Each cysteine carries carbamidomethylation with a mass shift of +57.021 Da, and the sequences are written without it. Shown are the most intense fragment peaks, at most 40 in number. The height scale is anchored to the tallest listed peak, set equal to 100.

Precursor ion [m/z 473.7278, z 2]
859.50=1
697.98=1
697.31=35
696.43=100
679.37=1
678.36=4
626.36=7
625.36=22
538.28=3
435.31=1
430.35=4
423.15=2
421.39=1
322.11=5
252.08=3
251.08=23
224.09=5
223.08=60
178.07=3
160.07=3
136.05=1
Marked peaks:
mz,ion
423.15,y3
538.28,y4
625.36,y5
696.43,y6
430.35,y7(2+)
251.08,b2
322.11,b3
678.36,y6-H2O
223.08,a2
136.05,immonium Y
626.36,y5 isotope
697.31,y6 isotope
Match: SYASDYLK
P(correct): 99%
Close rivals: none
Chemical formula: C43H63N9O15
Matched intensity: 93%
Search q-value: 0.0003
Protein: Lipoprotein (mhp377, Q600S7)
Residues: 372-379
Taxon: Mesomycoplasma hyopneumoniae
Precursor neutral mass: 945.441 Da
Residues the ladder does not order: Y6-K8

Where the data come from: The study's record names Mesomycoplasma hyopneumoniae 232 and Mycoplasma feriruminatoris. Sample conditions: strain: 232; material: cells; medium: Hayflick medium without glucose with 0.5% sodium pyruvate; time: 48 h growth. Digest: trypsin. Instrument: LTQ Orbitrap Velos; fragmentation: CID. Low-resolution MS/MS; allow 0.5 m/z on fragment masses.